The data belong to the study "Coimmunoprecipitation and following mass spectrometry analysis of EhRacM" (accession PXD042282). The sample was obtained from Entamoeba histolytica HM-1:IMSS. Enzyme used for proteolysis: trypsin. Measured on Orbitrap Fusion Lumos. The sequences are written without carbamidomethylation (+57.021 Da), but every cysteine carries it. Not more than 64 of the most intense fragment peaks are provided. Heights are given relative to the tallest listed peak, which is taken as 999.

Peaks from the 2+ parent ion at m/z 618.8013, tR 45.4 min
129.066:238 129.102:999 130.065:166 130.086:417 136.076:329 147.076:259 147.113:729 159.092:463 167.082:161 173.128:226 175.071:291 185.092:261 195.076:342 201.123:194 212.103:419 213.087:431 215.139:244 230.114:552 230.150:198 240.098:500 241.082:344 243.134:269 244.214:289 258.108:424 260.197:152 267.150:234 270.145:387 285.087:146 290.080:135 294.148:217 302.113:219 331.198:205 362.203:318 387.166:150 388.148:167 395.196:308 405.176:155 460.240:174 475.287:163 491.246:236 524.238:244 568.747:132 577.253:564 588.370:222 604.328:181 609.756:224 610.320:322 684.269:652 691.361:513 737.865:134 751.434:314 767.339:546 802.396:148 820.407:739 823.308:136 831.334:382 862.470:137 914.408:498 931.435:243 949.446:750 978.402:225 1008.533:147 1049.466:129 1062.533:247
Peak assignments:
* 147.113 = y1 +K
* 362.203 = y3 +SQ
* 491.246 = y4 +E
* 604.328 = y5 +L
* 691.361 = y6 +S
* 820.407 = y7 +E
* 949.446 = y8 +E
* 1062.533 = y9 +L
* 175.071 = b2 +SS
* 129.102 = y1-H2O
* 130.086 = y1-NH3
* 802.396 = y7-H2O
* 931.435 = y8-H2O
* 270.145 = b3-H2O
* 147.076 = a2
First choice: SSLEESLESQK (prob. 0.99)
Modified residues: none
Elemental formula: C50H85N13O23
Calculated mass: 1235.5881 Da
Precursor mass error: -0.1 ppm
Bonds covered: 8 of 10
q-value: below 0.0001
Organism: Entamoeba histolytica
Order not fixed by the main ion series: S9-Q10
Probably mixed in: QEFFCETM(ox)K, charge 2, m/z 618.26; its peaks: b2 258.108, y2 294.148, y3 395.196, b3 405.176, y4 524.238, y5 684.269, y6 831.334, y7 978.402